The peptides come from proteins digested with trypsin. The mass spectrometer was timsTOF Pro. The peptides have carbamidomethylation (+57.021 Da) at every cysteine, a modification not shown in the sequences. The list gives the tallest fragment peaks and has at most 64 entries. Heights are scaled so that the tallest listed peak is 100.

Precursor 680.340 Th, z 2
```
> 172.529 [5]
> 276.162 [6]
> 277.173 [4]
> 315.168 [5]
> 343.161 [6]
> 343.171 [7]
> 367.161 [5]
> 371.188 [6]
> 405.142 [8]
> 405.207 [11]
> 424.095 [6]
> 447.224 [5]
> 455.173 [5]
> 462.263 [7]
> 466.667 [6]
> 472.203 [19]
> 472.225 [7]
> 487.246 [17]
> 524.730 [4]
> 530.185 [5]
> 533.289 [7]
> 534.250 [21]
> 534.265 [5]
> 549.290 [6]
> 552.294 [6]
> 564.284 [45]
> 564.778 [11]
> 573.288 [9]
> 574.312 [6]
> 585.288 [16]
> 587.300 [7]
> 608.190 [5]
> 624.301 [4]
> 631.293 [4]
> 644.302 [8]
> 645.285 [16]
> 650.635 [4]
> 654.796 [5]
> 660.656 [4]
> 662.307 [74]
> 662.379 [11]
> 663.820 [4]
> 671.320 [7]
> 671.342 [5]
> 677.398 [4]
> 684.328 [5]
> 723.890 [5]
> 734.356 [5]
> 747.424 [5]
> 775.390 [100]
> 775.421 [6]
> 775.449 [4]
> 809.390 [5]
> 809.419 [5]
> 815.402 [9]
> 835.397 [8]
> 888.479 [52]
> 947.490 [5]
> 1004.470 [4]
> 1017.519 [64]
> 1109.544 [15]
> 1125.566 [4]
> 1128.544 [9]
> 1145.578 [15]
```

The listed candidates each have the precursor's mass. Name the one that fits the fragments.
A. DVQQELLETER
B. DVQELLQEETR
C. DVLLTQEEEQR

Final answer: B, DVQELLQEETR. Ion types: b and y; matched: 6 for A, 12 for B and 2 for C.

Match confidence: 99%
Assigned peaks:
y2: 276.16
y3: 405.21
y4: 534.25
y5: 662.31
y6: 775.39
y7: 888.48
y8: 1017.52
y9: 1145.58
y9++: 573.29
b3: 343.16
b4: 472.20
b5: 585.29
y5-H2O: 644.30
y5-NH3: 645.29
y9-NH3: 1128.54
y9-H2O++: 564.28
y9-NH3++: 564.78
b4-NH3: 455.17
b7-NH3: 809.39
a3: 315.17
precursor-H2O++: 671.34
Probably co-isolated: SYGGWM[Oxidation]LSVTSR, charge 2, m/z 680.32; its peaks: y4 462.26, y6 662.38, y7 809.42, y10 1109.54